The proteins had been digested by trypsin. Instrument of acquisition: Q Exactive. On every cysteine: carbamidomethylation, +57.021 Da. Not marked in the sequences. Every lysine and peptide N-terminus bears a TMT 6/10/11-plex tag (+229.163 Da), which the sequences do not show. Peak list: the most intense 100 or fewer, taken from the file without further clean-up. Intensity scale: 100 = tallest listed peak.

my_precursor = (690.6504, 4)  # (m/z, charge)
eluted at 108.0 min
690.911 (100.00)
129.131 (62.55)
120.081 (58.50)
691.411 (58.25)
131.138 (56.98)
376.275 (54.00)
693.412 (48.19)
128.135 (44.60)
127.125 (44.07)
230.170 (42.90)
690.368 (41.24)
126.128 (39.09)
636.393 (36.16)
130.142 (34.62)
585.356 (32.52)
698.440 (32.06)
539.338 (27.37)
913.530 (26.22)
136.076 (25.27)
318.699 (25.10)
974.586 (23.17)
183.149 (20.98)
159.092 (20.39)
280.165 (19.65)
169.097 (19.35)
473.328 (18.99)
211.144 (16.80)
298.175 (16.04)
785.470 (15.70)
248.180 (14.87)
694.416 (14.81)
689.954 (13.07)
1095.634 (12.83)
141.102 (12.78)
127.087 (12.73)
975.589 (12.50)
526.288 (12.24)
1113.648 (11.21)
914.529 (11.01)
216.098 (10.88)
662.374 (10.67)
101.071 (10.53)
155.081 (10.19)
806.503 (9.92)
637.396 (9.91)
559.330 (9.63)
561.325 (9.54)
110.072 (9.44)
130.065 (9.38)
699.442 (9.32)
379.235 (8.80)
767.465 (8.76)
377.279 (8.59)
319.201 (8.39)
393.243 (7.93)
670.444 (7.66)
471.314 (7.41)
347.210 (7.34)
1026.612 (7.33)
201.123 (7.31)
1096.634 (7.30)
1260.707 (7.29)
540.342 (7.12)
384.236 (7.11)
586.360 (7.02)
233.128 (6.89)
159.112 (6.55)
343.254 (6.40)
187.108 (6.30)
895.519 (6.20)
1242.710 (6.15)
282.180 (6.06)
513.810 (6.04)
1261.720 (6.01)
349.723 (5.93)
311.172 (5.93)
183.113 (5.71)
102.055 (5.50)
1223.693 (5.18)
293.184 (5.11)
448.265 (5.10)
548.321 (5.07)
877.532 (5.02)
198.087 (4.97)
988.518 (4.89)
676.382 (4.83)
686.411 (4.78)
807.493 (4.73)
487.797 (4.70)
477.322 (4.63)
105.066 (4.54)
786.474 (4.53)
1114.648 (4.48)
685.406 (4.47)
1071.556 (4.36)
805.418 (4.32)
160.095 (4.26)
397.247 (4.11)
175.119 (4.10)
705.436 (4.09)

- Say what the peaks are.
  - 101.071: imm Q
- 102.055: imm E
- 120.081: imm F
- 126.128: tag reporter
- 127.087: internal-GP-CO
- 127.125: tag reporter
- 128.135: tag reporter
- 129.131: tag reporter
- 130.142: tag reporter
- 131.138: tag reporter
- 136.076: imm Y
- 141.102: internal-PA-CO
- 155.081: internal-GP
- 159.112: internal-SV-CO
- 169.097: internal-PA
- 183.113: internal-LS-H2O
- 183.149: internal-PL-CO
- 187.108: internal-SV
- 198.087: internal-SQ-H2O
- 201.123: internal-LS
- 211.144: internal-PL
- 216.098: internal-SQ
- 230.170: whole tag
- 280.165: internal-PLS-H2O
- 282.180: internal-PAL
- 298.175: internal-PLS
- 318.699: y3++
- 319.201: y3++ M+1
- 343.254: b1
- 347.210: y4++
- 376.275: y1
- 377.279: y1 M+1
- 397.247: internal-PLSV
- 471.314: b2
- 487.797: y7++
- 526.288: internal-PLSVE
- 539.338: y2
- 540.342: y2 M+1
- 585.356: b4
- 586.360: b4 M+1
- 636.393: y3
- 637.396: y3 M+1
- 670.444: a5
- 676.382: y4-NH3
- 693.412: y4
- 694.416: y4 M+1
- 698.440: b5
- 699.442: b5 M+1
- 767.465: b6-H2O
- 785.470: b6
- 786.474: b6 M+1
- 806.503: y5
- 877.532: y6
- 895.519: b7-H2O
- 913.530: b7
- 914.529: b7 M+1
- 974.586: y7
- 975.589: y7 M+1
- 1026.612: b8
- 1095.634: b9-H2O
- 1096.634: b9-H2O M+1
- 1113.648: b9
- 1114.648: b9 M+1
- 1242.710: b10-H2O
- 1260.707: b10
- 1261.720: b10 M+1

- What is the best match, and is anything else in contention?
  LQGGLSQLSFPLSVEPALGPYK - very strong

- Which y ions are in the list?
  y1, y2, y3, y4, y5, y6 and y7.